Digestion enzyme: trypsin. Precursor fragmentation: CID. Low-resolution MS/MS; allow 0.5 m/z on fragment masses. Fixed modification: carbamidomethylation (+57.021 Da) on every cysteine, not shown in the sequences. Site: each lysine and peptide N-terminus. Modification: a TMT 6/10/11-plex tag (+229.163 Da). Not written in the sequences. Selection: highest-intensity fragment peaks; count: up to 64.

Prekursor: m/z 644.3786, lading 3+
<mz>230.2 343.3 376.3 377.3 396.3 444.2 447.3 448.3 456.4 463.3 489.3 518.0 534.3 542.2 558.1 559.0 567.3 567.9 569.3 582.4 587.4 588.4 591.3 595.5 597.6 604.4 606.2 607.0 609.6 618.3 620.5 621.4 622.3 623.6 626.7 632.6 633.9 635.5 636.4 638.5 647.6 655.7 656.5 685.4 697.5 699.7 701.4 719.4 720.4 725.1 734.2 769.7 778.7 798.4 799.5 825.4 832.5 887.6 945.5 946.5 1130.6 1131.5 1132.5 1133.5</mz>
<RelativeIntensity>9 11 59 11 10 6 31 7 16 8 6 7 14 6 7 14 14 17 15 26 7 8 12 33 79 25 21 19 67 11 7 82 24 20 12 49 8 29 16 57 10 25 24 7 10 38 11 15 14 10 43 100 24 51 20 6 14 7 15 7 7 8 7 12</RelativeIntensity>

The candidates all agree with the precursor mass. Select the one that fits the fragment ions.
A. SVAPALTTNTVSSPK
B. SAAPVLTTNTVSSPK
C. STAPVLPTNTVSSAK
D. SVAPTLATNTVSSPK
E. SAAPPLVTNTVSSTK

Choose C, STAPVLPTNTVSSAK.

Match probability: 99%
Fragment annotation: 376.3 is y1+, 447.3 is y2+, 534.3 is y3+, 621.4 is y4+, 1133.5 is y9+, 567.3 is y9++, 489.3 is b3+, 685.4 is b5+, 798.4 is b6+, 606.2 is b10++, 699.7 is b12++, 778.7 is b14++, 604.4 is y4-NH3+, 597.6 is b10-H2O++, 734.2 is b13-H2O++, 769.7 is b14-H2O++, 638.5 is p-H2O+++, 377.3 is y1+ M+1, 622.3 is y4+ M+1, 799.5 is b6+ M+1